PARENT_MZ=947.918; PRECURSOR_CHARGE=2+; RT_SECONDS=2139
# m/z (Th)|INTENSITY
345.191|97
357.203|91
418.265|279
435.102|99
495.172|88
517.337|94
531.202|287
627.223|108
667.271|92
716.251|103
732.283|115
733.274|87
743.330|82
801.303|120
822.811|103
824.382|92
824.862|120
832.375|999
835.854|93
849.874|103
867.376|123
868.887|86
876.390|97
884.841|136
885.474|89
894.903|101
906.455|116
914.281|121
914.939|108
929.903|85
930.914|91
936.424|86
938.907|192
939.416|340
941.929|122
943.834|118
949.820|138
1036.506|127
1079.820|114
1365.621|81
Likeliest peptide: SGSPSDNSGAEEMEVSLAK
Match confidence: 90%
Other possibilities: none
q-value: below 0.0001; Protein: RAC-alpha serine/threonine-protein kinase (AKT1, P31749); Measured neutral mass: 1893.821 Da
Fragment matches: 418.265 is y4 | 517.337 is y5 | 531.202 is b6 | 732.283 is b8 | 832.375 is y16^2+ | 867.376 is y17-NH3^2+ | 906.455 is y8 | 938.907 is p-H2O^2+ | 939.416 is p-NH3^2+

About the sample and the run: The sample comes from Homo sapiens. Sample details: material: esophagogastric junction tissue. Protease used: trypsin. Spectra from autoflex.